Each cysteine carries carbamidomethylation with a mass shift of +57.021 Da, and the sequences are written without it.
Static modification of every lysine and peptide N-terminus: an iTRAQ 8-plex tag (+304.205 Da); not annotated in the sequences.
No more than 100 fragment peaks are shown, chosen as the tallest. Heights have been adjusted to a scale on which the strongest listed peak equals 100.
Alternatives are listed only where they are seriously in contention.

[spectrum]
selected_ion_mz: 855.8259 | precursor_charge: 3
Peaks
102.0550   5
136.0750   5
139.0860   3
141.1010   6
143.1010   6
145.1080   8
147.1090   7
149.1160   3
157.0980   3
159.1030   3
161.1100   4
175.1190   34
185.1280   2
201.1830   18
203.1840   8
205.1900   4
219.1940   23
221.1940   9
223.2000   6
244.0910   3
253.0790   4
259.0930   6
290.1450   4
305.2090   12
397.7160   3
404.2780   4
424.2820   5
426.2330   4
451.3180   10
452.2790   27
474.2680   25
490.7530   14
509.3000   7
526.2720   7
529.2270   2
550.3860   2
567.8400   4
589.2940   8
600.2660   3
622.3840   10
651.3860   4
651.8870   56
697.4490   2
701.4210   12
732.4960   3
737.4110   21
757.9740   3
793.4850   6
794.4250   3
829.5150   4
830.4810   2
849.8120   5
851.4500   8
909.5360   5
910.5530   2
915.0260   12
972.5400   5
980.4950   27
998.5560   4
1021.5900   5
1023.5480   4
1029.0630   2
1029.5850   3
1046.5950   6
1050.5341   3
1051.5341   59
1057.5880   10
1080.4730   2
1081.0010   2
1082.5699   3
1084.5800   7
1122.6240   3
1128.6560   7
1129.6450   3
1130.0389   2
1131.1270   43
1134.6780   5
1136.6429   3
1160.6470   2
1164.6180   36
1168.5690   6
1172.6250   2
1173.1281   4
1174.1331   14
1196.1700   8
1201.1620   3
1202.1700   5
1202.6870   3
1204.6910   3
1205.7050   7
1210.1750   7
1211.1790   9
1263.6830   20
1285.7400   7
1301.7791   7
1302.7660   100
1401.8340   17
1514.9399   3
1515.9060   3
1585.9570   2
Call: FGLDGGEAIVPALKDAIDR 99%
Molecular formula: C101[13C]14H189N29[15N]2O34 | Calculated mass: 2564.4424 Da | Error: +5.3 ppm | Bonds covered: 17 of 18 | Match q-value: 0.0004 | Protein's organism: Phaeodactylum tricornutum | Residues the ladder does not order: A16-I17
Fragment assignments: 102.0550 immonium E; 175.1190 y1; 185.1280 int(AI); 244.0910 int(GGE); 290.1450 y2; 424.2820 a1; 452.2790 b1; 474.2680 y4; 509.3000 b2; 567.8400 y7++; 589.2940 y5; 622.3840 b3; 651.8870 y9++; 701.4210 y10++; 737.4110 b4; 793.4850 y12++; 794.4250 b5; 849.8120 parent-H2O+++; 851.4500 b6; 915.0260 y15++; 972.5400 y16++; 980.4950 b7; 1021.5900 y6; 1046.5950 b15++; 1051.5341 b8; 1057.5880 y18++; 1129.6450 b17-H2O++; 1134.6780 y7; 1164.6180 b9; 1196.1700 b18++; 1205.7050 y8; 1263.6830 b10; 1285.7400 y9-NH3; 1302.7660 y9; 1401.8340 y10; 1585.9570 y12

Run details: The biological source of the sample is Phaeodactylum tricornutum. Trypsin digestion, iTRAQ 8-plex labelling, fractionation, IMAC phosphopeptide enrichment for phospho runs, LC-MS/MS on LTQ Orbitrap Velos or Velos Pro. Experimental condition: material: cells. Proteins were cut into peptides with trypsin. Data were collected on LTQ Orbitrap Velos.